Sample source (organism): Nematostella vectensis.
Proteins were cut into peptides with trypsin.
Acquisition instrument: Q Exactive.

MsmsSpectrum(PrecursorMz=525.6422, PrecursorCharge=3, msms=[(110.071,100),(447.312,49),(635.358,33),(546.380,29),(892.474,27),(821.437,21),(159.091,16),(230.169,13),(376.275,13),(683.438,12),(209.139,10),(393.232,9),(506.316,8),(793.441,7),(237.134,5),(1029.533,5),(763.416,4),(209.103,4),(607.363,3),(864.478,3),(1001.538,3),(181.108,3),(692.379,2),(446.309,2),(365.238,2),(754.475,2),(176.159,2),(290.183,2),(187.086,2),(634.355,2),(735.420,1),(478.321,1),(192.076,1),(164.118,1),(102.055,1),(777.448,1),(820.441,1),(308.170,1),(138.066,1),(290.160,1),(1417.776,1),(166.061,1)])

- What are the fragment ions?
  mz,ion
376.28,y1
447.31,y2
546.38,y3
683.44,y4
754.48,y5
393.23,b1
506.32,b2
635.36,b3
821.44,b4
892.47,b5
1029.53,b6
365.24,a1
478.32,a2
607.36,a3
793.44,a4
864.48,a5
1001.54,a6
181.11,internal AH-CO
209.10,internal AH
209.14,internal HV-CO
237.13,internal HV
308.17,internal AHV
102.06,imm E
110.07,imm H
159.09,imm W
230.17,intact tag

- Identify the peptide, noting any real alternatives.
  [TMT6plex]-YLEWAHVAK[TMT6plex] 0.99

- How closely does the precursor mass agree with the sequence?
  We calculate m/z 525.6414, so the error is +1.6 ppm.

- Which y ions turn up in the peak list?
  y1, y2, y3, y4 and y5.

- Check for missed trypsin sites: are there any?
  Zero.

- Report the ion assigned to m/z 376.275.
  mz=376.275; ion=y1; description=the last residue (K), charge 1+